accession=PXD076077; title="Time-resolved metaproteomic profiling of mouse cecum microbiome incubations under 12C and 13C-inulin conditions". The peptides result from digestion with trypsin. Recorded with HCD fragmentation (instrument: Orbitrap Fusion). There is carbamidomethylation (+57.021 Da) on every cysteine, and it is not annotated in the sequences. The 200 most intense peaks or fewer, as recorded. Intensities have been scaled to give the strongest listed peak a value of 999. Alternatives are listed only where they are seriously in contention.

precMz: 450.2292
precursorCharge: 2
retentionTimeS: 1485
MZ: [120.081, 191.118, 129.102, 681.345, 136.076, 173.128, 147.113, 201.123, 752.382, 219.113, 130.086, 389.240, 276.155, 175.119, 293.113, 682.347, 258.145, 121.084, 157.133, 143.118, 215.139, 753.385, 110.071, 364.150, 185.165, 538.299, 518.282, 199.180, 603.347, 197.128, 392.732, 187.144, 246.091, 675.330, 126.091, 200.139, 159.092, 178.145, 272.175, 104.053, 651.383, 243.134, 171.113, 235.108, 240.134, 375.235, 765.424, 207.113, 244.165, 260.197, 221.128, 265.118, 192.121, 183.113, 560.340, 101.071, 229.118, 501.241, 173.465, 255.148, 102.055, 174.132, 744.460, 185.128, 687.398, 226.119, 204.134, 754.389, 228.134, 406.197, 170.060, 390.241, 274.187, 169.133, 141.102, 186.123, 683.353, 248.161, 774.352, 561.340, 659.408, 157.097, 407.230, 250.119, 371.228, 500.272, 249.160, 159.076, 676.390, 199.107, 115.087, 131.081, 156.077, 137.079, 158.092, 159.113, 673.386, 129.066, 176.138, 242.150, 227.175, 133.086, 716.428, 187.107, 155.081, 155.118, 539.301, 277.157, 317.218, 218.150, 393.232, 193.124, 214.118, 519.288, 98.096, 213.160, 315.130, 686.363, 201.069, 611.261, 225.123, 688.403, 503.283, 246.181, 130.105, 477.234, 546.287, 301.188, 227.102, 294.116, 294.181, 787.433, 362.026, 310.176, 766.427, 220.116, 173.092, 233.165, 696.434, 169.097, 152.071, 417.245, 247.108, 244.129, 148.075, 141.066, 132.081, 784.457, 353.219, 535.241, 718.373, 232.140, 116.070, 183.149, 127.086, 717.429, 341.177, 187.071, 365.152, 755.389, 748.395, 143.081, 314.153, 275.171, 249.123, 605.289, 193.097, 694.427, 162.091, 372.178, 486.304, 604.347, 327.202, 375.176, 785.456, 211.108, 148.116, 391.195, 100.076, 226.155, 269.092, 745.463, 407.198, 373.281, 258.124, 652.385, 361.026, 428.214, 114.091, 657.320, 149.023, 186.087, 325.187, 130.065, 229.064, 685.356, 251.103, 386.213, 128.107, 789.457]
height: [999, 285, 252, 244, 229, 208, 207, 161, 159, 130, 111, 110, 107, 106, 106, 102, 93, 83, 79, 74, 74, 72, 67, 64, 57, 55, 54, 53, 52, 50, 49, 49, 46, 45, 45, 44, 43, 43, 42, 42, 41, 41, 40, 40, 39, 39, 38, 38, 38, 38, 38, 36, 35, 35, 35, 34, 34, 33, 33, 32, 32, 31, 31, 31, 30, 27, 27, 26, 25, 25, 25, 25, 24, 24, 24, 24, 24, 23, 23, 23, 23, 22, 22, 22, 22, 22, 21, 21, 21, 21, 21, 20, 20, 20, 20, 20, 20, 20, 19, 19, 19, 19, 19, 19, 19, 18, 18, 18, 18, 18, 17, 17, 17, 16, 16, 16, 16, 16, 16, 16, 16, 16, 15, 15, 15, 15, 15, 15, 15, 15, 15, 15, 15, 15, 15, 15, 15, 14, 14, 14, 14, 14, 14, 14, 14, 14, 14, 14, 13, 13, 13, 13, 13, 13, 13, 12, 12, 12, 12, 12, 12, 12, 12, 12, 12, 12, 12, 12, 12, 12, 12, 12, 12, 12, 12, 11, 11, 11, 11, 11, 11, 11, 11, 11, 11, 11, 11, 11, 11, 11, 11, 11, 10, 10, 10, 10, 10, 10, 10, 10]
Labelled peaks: Imm-F at 120.08, a2 at 191.12, y1-H2O at 129.10, y5 at 681.35, Imm-Y at 136.08, y1 at 147.11, y6 at 752.38, b2 at 219.11, y1-NH3 at 130.09, y3 at 389.24, y2 at 276.16, int(YE) at 293.11, y5 iso1 at 682.35, y2-H2O at 258.15, Imm-F iso1 at 121.08, int(EI-CO) at 215.14, y6 iso1 at 753.39, int(AYE) at 364.15, y4 at 518.28, int(EI) at 243.13, int(AY) at 235.11, int(AY-CO) at 207.11, int(YE-CO) at 265.12, a2 iso1 at 192.12, Imm-E at 102.06, y6 iso2 at 754.39, int(YEI) at 406.20, y3 iso1 at 390.24, y5 iso2 at 683.35, y3-H2O at 371.23, y4-H2O at 500.27, Imm-Y iso1 at 137.08, y2 iso1 at 277.16, y4 iso1 at 519.29, int(EI-H2O) at 225.12, y1-H2O iso1 at 130.11, int(AYEI) at 477.23, int(YE) iso1 at 294.12, b2 iso1 at 220.12, int(YEIE) at 535.24, y5^2 at 341.18, int(AYE) iso1 at 365.15, y6 iso3 at 755.39, int(EIE) at 372.18, y1 iso1 at 148.12, int(YEI) iso1 at 407.20
Best match: FAYEIEK
Reliability: high
Next best: none
PTMs: none | Formula: C43H62N8O13 | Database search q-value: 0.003 | Measured neutral mass: 898.444 Da